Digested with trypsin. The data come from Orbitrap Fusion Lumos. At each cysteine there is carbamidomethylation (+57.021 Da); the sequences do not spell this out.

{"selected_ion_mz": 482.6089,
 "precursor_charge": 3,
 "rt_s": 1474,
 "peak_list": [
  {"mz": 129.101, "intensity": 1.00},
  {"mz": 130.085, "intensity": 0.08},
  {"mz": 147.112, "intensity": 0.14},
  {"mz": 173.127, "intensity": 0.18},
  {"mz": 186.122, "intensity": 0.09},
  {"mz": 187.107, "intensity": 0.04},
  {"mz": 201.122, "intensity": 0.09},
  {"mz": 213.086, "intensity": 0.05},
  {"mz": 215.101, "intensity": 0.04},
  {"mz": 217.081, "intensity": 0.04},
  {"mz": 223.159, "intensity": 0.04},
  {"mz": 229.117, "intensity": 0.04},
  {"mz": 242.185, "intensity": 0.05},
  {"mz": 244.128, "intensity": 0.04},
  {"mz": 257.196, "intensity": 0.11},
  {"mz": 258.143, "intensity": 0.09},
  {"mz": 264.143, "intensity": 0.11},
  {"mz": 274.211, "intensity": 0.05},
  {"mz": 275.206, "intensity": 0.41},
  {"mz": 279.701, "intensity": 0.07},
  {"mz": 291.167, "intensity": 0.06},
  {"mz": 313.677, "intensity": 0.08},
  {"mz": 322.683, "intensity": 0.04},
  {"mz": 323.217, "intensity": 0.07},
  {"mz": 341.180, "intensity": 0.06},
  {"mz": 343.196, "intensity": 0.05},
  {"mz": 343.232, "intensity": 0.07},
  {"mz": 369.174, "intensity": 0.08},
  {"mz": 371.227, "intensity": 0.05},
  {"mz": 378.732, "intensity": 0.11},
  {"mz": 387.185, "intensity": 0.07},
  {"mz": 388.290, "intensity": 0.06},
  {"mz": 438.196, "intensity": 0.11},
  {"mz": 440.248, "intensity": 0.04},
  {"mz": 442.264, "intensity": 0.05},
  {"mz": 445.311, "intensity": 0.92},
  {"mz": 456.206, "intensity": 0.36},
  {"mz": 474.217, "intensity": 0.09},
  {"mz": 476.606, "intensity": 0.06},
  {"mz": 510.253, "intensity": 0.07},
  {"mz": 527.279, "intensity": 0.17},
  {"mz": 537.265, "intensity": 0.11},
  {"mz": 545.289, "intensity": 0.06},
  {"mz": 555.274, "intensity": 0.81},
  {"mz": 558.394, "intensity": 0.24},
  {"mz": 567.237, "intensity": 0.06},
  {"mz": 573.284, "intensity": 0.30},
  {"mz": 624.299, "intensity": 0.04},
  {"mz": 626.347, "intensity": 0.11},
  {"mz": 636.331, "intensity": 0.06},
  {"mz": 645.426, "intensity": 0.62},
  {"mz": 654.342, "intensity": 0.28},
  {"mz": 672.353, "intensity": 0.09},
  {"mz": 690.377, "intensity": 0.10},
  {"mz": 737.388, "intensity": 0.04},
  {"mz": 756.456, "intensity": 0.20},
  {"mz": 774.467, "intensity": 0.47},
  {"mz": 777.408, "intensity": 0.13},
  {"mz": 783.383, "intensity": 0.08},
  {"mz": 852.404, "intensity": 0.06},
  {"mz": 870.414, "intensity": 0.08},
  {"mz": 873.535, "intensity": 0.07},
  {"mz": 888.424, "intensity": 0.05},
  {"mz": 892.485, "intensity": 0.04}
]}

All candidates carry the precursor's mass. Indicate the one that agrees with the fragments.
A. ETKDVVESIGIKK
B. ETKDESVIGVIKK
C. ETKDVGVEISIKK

Chosen: A (ETKDVVESIGIKK).

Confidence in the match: confident, 99%
Labelled peaks: 129.101 -> y1-H2O; 445.311 -> y4; 555.274 -> b5-H2O; 645.426 -> y6; 774.467 -> y7; 275.206 -> y2; 456.206 -> b4-H2O; 573.284 -> b5; 654.342 -> b6-H2O; 558.394 -> y5; 756.456 -> y7-H2O; 173.127 -> internal SI-CO; 147.112 -> y1; 378.732 -> y7-H2O²⁺; 257.196 -> y2-H2O; 672.353 -> b6; 474.217 -> b4; 258.143 -> internal SIG; 201.122 -> internal SI; 130.085 -> y1-NH3; 870.414 -> b8-H2O; 783.383 -> b7-H2O; 873.535 -> y8; 323.217 -> y6²⁺; 387.185 -> internal ESIG; 279.701 -> y5²⁺; 341.180 -> b3-H2O; 388.290 -> y3; 476.606 -> prec-H2O³⁺; 545.289 -> a5; 343.196 -> internal KDV; 242.185 -> internal IK; 888.424 -> b8; 442.264 -> internal KDVV; 213.086 -> b2-H2O; 371.227 -> internal SIGI; 187.107 -> internal DV-CO; 244.128 -> internal KD; 223.159 -> y4²⁺; 229.117 -> internal VE; 215.101 -> internal DV; 217.081 -> internal ES